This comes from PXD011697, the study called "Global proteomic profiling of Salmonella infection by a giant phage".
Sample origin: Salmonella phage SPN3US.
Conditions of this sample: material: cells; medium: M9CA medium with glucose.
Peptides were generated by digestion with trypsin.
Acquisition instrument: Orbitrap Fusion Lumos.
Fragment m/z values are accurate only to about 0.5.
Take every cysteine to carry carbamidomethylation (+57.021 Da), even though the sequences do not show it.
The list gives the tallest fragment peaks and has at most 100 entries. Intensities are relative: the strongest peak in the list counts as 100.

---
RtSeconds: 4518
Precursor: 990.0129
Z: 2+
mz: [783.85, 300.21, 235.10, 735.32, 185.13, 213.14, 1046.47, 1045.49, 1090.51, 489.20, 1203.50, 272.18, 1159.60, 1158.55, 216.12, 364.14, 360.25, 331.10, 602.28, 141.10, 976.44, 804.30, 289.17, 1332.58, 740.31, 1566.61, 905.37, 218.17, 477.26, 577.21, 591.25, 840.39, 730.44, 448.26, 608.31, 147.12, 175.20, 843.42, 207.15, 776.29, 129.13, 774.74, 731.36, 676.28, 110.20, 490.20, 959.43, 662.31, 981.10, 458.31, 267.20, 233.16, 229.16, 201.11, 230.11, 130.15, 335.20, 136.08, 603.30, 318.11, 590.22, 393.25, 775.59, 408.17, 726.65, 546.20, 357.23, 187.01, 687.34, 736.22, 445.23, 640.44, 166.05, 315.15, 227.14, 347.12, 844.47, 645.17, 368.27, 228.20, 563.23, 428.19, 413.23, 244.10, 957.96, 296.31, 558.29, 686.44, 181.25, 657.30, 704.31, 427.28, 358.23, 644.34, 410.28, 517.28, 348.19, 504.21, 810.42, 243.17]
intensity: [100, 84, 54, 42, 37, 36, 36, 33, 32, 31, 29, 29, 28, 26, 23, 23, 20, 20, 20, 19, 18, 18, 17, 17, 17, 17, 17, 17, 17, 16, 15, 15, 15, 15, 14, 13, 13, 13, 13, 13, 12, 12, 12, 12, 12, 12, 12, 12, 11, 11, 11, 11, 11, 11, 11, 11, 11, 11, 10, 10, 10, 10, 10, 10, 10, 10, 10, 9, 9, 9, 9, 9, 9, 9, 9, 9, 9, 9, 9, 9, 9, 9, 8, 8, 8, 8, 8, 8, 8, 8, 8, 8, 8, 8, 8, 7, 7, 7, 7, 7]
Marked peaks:
y1: 175.20
a2: 272.18
b2: 300.21
y2-NH3: 318.11
y2: 335.20
b3: 413.23
y3: 448.26
y8++: 489.20
y4: 577.21
y10++: 602.28
y5: 676.28
y12++: 735.32
b6: 776.29
y13++: 783.85
y6: 804.30
y14++: 840.39
y7: 905.37
y8-NH3: 959.43
y8: 976.44
parent-H2O++: 981.10
y9: 1090.51
b10-NH3: 1158.55
y10: 1203.50
y11: 1332.58
y13: 1566.61
Sequence: IWLPHELNATQVEICR
Chance of being right: 0.99
PTMs: only the fixed ones
Monoisotopic mass: 1978.0095 Da
Precursor mass error: +0.9 ppm
Matched intensity: 38%
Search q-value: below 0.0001
Protein: DNA-directed RNA polymerase (SPN3US_0034, G5DEC7)
Species: Salmonella phage